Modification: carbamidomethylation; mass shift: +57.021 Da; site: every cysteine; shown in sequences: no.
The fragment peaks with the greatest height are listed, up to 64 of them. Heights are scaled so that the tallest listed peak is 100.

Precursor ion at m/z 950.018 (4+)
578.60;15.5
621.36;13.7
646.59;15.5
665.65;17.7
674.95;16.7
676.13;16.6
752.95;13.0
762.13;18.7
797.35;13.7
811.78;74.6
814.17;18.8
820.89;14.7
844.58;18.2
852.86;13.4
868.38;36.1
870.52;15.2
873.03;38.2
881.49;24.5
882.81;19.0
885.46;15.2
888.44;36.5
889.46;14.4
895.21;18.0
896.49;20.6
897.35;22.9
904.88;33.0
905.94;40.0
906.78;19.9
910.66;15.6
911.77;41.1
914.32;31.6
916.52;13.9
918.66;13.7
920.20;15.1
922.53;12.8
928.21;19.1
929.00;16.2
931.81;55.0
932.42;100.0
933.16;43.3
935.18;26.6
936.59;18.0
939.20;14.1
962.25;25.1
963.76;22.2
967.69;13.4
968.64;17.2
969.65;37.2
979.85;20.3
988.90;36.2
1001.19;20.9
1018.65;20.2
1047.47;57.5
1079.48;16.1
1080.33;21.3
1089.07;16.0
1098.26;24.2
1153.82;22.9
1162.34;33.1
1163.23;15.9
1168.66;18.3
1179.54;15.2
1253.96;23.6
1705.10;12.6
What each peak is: 621.36 = b6-H2O, 646.59 = y13++, 674.95 = y14++, 811.78 = y16++, 868.38 = y17++, 881.49 = b16++, 911.77 = y18++, 962.25 = y19++, 988.90 = b18++, 1018.65 = y20++, 1047.47 = y21++, 1162.34 = y23++, 1168.66 = b21++, 1253.96 = b23++, 1705.10 = b15
Putative peptide: VLVTLLHQLNDEVETGLTSLCIGGGQAIAAVVSKYK, 90%
Modified residues: only the fixed ones
Molecular formula: C168H282N44O53S
Theoretical neutral mass: 3796.0445 Da
Matched intensity: 29%
Cleavages seen: 10 of 35
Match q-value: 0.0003
Species: Staphylococcus aureus
Precursor neutral mass: 3796.043 Da
Order not shown by the fragments: V1-V13, E14-T15, G24-K36

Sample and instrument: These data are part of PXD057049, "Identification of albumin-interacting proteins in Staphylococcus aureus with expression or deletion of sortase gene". Biological source: Staphylococcus aureus. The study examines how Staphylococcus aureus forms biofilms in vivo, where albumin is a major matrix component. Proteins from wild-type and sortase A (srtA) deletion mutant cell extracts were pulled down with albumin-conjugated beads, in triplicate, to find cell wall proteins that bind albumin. Experimental condition: genotype: wild type; treatment: albumin bait; extract: albumin pull-down. Digested with trypsin. Instrument = LTQ Orbitrap Elite; fragmentation = CID. Expect fragment mass errors of up to 0.5 m/z.